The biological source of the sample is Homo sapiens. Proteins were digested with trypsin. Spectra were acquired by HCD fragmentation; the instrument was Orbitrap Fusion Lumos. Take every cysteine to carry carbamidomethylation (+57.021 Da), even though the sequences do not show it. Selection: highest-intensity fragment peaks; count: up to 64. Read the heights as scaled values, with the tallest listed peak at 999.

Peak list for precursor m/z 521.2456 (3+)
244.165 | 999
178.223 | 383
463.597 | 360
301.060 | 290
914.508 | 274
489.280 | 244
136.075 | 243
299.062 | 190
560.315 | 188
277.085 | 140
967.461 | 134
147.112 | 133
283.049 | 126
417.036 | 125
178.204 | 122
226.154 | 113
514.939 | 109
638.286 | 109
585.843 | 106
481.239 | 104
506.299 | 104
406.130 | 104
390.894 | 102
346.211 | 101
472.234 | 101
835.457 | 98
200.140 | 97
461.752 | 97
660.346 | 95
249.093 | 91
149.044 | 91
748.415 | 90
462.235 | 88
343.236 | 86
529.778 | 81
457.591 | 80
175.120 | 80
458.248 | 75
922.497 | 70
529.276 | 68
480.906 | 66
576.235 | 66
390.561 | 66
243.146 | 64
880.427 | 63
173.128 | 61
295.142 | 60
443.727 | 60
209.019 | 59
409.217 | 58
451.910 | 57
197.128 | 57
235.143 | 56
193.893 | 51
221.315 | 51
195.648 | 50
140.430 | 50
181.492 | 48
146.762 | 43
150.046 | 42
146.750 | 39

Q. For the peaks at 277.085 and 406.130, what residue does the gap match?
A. Peak-to-peak difference 129.045; matches glutamate (E), residue mass 129.043.

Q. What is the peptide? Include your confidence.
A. M[Oxidation]EESFSSK[GG]YVPK
Match probability: 0.99

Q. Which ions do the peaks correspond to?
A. immonium Y = 136.075, y1 = 147.112, y2-H2O = 226.154, y2 = 244.165, a2 = 249.093, b2 = 277.085, y3 = 343.236, b3 = 406.130, y7^2 = 461.752, y11^3 = 472.234, y4-NH3 = 489.280, y4 = 506.299, y6 = 835.457, y7 = 922.497